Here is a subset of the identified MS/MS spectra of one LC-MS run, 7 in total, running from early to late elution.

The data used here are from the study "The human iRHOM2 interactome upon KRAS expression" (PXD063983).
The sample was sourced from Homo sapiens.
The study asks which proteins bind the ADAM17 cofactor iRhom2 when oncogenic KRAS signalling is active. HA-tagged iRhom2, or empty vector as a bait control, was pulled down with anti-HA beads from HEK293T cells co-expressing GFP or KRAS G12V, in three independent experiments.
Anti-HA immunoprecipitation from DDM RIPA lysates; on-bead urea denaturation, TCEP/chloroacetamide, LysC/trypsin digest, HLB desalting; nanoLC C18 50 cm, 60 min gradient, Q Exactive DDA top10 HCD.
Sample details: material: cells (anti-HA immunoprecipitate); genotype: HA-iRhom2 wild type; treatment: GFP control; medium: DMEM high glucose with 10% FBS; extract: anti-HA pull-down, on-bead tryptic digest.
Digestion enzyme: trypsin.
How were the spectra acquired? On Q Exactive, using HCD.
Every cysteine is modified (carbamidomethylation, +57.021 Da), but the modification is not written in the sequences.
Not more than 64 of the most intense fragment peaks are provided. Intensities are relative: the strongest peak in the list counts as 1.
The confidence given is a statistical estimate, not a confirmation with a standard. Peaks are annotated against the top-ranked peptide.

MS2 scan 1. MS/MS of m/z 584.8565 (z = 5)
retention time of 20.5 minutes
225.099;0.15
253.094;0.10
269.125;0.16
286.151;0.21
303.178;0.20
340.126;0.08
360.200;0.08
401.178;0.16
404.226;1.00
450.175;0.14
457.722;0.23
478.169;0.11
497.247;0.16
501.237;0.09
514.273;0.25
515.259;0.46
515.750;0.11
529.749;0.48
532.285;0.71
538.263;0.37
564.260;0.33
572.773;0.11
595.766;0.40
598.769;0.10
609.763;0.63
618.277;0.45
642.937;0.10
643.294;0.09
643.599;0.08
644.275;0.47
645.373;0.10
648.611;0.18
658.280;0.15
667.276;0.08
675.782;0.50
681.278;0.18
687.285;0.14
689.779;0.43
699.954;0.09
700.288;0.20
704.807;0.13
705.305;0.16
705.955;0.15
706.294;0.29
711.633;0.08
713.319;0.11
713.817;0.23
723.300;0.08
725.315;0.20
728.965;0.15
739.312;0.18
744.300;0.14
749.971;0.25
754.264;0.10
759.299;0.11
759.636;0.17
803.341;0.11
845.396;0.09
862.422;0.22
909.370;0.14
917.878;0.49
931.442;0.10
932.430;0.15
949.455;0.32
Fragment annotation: 225.099 = int HS | 253.094 = int DH | 269.125 = b(2)-NH3 | 286.151 = b(2) | 303.178 = y(2) | 340.126 = int DHS | 401.178 = b(3) | 404.226 = y(3) | 457.722 = b(7)++ | 501.237 = b(8)++ | 514.273 = y(4)-H2O | 515.259 = y(4)-NH3 | 529.749 = b(9)++ | 532.285 = y(4) | 609.763 = b(10)++ | 645.373 = y(5) | 689.779 = b(11)++ | 705.955 = b(18)+++ | 706.294 = b(18)+++ iso1 | 713.319 = y(12)-H2O++ | 713.817 = y(12)-NH3++ | 739.312 = b(12)++ | 759.299 = b(19)+++ | 759.636 = b(19)+++ iso1 | 803.341 = b(13)++ | 845.396 = y(7)-NH3 | 862.422 = y(7) | 909.370 = b(15)-NH3++ | 917.878 = b(15)++ | 931.442 = y(8)-H2O | 932.430 = y(8)-NH3 | 949.455 = y(8)
Candidates:
1) ERDLERDSGCCVQNDHSGCIQTQR (0.99)
Chemical formula: C111H182N42O45S3; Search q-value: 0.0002

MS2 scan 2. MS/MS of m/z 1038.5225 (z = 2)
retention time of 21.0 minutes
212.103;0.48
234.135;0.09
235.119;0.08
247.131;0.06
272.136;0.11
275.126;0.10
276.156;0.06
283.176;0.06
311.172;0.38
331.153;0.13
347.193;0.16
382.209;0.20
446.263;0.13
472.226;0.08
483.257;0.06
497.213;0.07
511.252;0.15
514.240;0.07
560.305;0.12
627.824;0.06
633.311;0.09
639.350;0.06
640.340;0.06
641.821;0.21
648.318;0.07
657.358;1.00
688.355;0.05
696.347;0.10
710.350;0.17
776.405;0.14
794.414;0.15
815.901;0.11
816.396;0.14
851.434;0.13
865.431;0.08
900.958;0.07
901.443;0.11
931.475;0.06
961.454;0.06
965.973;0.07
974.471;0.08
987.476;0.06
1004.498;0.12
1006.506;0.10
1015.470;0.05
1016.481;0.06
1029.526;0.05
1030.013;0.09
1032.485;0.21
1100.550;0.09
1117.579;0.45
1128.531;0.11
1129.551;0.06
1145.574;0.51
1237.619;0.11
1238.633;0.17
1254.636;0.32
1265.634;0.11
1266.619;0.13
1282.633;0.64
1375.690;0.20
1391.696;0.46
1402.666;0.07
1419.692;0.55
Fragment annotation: 212.103 = int PN | 235.119 = int HP | 247.131 = int HH-CO | 272.136 = b(2) | 275.126 = int HH | 276.156 = y(2) | 311.172 = int PNV | 347.193 = y(3) | 382.209 = int PNVA | 446.263 = y(4) | 472.226 = b(9)-H2O++ | 497.213 = b(4)-NH3 | 511.252 = int PNVAE | 514.240 = b(4) | 560.305 = y(5) | 633.311 = b(12)-NH3++ | 639.350 = y(6)-H2O | 641.821 = b(12)++ | 657.358 = y(6) | 710.350 = b(13)++ | 776.405 = y(7)-H2O | 794.414 = y(7) | 815.901 = b(15)++ | 816.396 = b(15)++ iso1 | 865.431 = b(16)++ | 900.958 = b(17)++ | 931.475 = y(8) | 961.454 = b(9) | 1004.498 = a(10) | 1015.470 = b(10)-NH3 | 1016.481 = b(10)-NH3 iso1 | 1029.526 = precursor-H2O++ | 1030.013 = precursor-NH3++ | 1032.485 = b(10) | 1117.579 = a(11) | 1145.574 = b(11) | 1254.636 = a(12) | 1282.633 = b(12) | 1391.696 = a(13) | 1402.666 = b(13)-NH3 | 1419.692 = b(13)
Candidates:
1) RDQNFAGATAIHHPNVAEK (0.99)
Chemical formula: C89H138N30O28; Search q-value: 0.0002

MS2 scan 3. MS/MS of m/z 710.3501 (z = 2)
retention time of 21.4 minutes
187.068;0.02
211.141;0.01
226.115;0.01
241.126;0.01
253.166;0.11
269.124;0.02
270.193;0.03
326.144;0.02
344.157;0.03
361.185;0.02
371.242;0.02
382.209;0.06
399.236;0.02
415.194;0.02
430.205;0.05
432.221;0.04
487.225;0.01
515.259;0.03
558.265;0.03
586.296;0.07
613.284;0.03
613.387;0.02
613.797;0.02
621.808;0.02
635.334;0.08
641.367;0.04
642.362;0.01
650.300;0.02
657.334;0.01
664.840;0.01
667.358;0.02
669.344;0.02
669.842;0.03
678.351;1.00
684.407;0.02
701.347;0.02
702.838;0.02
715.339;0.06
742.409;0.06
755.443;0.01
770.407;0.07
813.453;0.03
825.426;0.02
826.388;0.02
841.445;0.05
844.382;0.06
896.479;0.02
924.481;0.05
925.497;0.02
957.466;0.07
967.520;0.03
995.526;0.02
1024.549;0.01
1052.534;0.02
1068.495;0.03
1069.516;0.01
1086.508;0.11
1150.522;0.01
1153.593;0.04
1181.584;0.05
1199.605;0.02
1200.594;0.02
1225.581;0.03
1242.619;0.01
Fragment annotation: 253.166 = b(2)-NH3 | 270.193 = b(2) | 344.157 = y(3)-NH3 | 361.185 = y(3) | 371.242 = a(3) | 382.209 = b(3)-NH3 | 399.236 = b(3) | 415.194 = y(4)-NH3 | 432.221 = y(4) | 515.259 = y(5)-CH4SO | 586.296 = y(6)-CH4SO | 641.367 = b(5) | 650.300 = y(6) | 678.351 = precursor-CH4SO++ | 701.347 = precursor-H2O++ | 715.339 = y(7)-CH4SO | 742.409 = a(6) | 770.407 = b(6) | 813.453 = a(7) | 841.445 = b(7) | 844.382 = y(8)-CH4SO | 924.481 = b(8)-CH4SO | 957.466 = y(9)-CH4SO | 995.526 = b(9)-CH4SO | 1086.508 = y(10)-CH4SO | 1150.522 = y(10) | 1181.584 = b(11)-CH4SO | 1242.619 = y(11)-CH4SO
Candidates:
1) IRELEEAM(ox)AGER (0.99)
Chemical formula: C57H98N18O22S; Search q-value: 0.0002

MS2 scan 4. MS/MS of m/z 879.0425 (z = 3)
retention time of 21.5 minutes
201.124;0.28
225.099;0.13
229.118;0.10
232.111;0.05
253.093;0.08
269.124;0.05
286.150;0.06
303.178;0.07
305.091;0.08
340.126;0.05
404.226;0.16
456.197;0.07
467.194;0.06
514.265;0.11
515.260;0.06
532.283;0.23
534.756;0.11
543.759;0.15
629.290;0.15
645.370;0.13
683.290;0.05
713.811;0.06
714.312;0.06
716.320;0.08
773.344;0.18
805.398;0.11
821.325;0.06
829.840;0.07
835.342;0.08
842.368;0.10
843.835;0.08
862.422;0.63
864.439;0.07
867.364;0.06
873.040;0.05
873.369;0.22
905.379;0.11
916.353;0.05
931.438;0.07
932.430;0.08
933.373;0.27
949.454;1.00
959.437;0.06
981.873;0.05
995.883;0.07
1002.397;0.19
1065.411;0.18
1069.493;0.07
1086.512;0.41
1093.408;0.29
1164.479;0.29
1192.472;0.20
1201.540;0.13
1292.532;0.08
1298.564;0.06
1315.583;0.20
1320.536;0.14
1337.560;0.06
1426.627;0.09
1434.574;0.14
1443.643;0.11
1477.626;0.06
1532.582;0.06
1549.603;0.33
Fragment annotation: 201.124 = a(2) | 225.099 = int HS | 229.118 = b(2) | 253.093 = int DH | 286.150 = y(2)-NH3 | 303.178 = y(2) | 305.091 = int SGC | 340.126 = int DHS | 404.226 = y(3) | 467.194 = b(8)++ | 514.265 = b(4) | 515.260 = y(4)-NH3 | 532.283 = y(4) | 534.756 = y(9)-H2O++ | 543.759 = y(9)++ | 629.290 = b(5) | 645.370 = y(5) | 713.811 = y(12)-NH3++ | 714.312 = y(12)-NH3++ iso1 | 716.320 = b(6) | 773.344 = b(7) | 805.398 = y(6) | 843.835 = b(14)++ | 862.422 = y(7) | 873.040 = precursor-H2O+++ | 873.369 = precursor-NH3+++ | 905.379 = a(8) | 916.353 = b(8)-NH3 | 931.438 = y(8)-H2O | 932.430 = y(8)-NH3 | 933.373 = b(8) | 949.454 = y(8) | 995.883 = b(17)++ | 1065.411 = a(9) | 1069.493 = y(9)-NH3 | 1086.512 = y(9) | 1093.408 = b(9) | 1164.479 = a(10) | 1192.472 = b(10) | 1201.540 = y(10) | 1292.532 = a(11) | 1298.564 = y(11)-NH3 | 1315.583 = y(11) | 1320.536 = b(11) | 1426.627 = y(12)-NH3 | 1434.574 = b(12) | 1443.643 = y(12) | 1532.582 = b(13)-NH3 | 1549.603 = b(13)
Candidates:
1) DLERDSGCCVQNDHSGCIQTQR (0.99)
Chemical formula: C100H163N37O41S3; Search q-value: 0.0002

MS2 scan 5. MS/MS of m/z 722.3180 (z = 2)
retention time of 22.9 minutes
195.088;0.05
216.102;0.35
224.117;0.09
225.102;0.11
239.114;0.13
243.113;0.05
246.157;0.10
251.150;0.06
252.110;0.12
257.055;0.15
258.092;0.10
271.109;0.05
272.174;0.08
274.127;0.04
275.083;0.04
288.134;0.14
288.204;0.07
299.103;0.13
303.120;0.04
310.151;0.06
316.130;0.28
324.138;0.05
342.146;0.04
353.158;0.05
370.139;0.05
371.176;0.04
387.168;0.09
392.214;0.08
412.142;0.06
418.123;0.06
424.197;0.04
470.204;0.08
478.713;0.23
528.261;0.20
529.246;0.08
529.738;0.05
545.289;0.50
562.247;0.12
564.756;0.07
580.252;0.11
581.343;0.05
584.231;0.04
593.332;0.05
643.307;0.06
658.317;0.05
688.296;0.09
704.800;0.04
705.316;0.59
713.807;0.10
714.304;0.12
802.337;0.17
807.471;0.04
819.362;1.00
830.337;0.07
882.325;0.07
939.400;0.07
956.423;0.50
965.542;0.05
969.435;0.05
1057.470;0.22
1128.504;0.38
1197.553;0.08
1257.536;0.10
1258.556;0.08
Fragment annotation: 239.114 = int TH | 252.110 = int HN | 258.092 = int CP | 275.083 = int NC | 288.134 = a(2) | 288.204 = y(2) | 310.151 = int ATH | 316.130 = b(2) | 353.158 = y(5)++ | 371.176 = int PCL | 387.168 = b(3) | 412.142 = int HNC | 418.123 = int CPC | 424.197 = int ATHN | 470.204 = b(4)-H2O | 478.713 = y(7)++ | 528.261 = y(4)-NH3 | 545.289 = y(4) | 564.756 = y(9)++ | 688.296 = y(5)-NH3 | 705.316 = y(5) | 713.807 = precursor-NH3++ | 714.304 = precursor-NH3++ iso1 | 802.337 = y(6)-NH3 | 819.362 = y(6) | 882.325 = b(7)-NH3 | 939.400 = y(7)-NH3 | 956.423 = y(7) | 1057.470 = y(8) | 1128.504 = y(9) | 1257.536 = y(10)
Candidates:
1) WEATHNCPCLR (0.99)
Chemical formula: C60H90N20O18S2; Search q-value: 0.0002

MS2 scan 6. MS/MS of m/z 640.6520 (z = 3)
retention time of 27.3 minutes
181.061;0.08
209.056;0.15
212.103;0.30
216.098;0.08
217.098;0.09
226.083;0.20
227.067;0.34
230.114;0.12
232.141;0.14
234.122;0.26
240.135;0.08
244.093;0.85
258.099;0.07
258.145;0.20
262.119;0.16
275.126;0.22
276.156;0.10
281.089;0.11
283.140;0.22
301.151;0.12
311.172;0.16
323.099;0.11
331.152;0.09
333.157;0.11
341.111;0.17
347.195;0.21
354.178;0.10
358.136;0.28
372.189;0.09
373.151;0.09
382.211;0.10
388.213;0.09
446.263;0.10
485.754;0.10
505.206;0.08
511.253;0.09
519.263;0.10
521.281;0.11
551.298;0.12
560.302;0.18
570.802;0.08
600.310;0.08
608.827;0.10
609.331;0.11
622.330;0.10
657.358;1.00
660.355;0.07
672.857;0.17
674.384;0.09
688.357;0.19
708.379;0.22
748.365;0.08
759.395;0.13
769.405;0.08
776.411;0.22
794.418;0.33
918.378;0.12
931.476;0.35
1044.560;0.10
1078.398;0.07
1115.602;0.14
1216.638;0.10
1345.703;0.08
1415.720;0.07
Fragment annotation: 212.103 = int PN | 216.098 = a(2) | 226.083 = b(2)-H2O | 227.067 = b(2)-NH3 | 230.114 = int GAT | 234.122 = int NF-CO | 244.093 = b(2) | 258.145 = y(2)-H2O | 262.119 = int NF | 275.126 = int HH | 276.156 = y(2) | 301.151 = int AGAT | 311.172 = int PNV | 333.157 = int NFA | 341.111 = b(3)-NH3 | 347.195 = y(3) | 358.136 = b(3) | 382.211 = int PNVA | 388.213 = int IHH | 446.263 = y(4) | 505.206 = b(4) | 511.253 = int PNVAE | 560.302 = y(5) | 600.310 = y(11)-NH3++ | 608.827 = y(11)++ | 609.331 = y(11)++ iso1 | 657.358 = y(6) | 672.857 = y(13)++ | 708.379 = y(14)++ | 776.411 = y(7)-H2O | 794.418 = y(7) | 931.476 = y(8) | 1044.560 = y(9) | 1115.602 = y(10) | 1216.638 = y(11)
Candidates:
1) DQNFAGATAIHHPNVAEK (0.99)
Chemical formula: C83H126N26O27; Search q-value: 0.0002

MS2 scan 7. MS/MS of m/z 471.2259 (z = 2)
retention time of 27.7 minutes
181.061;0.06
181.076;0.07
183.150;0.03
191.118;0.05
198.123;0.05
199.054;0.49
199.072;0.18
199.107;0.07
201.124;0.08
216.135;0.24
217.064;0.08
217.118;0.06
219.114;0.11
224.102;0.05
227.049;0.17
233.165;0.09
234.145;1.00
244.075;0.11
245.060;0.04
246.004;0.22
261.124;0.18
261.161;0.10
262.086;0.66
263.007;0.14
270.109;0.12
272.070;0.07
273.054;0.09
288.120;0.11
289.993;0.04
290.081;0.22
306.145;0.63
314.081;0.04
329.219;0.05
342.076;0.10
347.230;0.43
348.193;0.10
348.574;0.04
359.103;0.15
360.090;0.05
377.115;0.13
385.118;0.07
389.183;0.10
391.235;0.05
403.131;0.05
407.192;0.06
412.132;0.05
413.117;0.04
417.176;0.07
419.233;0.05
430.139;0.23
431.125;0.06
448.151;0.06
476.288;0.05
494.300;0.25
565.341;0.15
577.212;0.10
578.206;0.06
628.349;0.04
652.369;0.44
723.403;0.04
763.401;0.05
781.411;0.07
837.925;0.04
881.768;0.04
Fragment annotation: 191.118 = int AF-CO | 201.124 = int LS | 216.135 = y(2)-H2O | 217.118 = y(2)-NH3 | 219.114 = int AF | 233.165 = int FL-CO | 234.145 = y(2) | 261.161 = int FL | 262.086 = a(2) | 270.109 = int ESA-H2O | 272.070 = b(2)-H2O | 288.120 = int ESA | 290.081 = b(2) | 306.145 = int SAF | 329.219 = y(3)-H2O | 347.230 = y(3) | 348.193 = int FLS | 359.103 = b(3)-H2O | 377.115 = b(3) | 419.233 = int SAFL | 430.139 = b(4)-H2O | 448.151 = b(4) | 476.288 = y(4)-H2O | 494.300 = y(4) | 565.341 = y(5) | 577.212 = b(5)-H2O | 652.369 = y(6) | 763.401 = y(7)-H2O | 781.411 = y(7)
Candidates:
1) CESAFLSK (0.99)
Chemical formula: C40H64N10O14S; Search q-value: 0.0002